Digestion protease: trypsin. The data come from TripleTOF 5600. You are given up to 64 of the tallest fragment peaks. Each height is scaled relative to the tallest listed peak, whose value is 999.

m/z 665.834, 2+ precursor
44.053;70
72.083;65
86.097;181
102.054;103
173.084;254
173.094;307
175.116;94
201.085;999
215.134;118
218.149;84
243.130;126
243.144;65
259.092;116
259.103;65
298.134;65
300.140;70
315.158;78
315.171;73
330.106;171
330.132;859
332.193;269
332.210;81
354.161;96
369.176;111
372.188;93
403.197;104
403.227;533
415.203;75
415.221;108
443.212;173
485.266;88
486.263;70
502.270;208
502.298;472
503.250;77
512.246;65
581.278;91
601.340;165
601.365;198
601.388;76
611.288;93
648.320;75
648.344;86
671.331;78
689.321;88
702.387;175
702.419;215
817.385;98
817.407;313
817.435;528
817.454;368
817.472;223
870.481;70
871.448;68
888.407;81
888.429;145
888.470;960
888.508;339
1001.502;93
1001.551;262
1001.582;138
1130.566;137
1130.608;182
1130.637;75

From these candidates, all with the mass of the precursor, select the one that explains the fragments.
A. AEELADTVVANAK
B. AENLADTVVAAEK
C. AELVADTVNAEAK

(A)

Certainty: 99%
Matched peaks: immonium V 72.083, immonium L/I 86.097, immonium E 102.054, a2 173.094, b2 201.085, internal-EL-CO 215.134, y2 218.149, internal-EL 243.130, internal-EE 259.092, y3-NH3 315.171, b3 330.132, y3 332.193, y4 403.227, a4 415.221, b4 443.212, y5-NH3 485.266, y5 502.298, y6 601.365, y7 702.419, y8 817.435, y9-H2O 870.481, y9-NH3 871.448, y9 888.470, y10 1001.551, y11 1130.608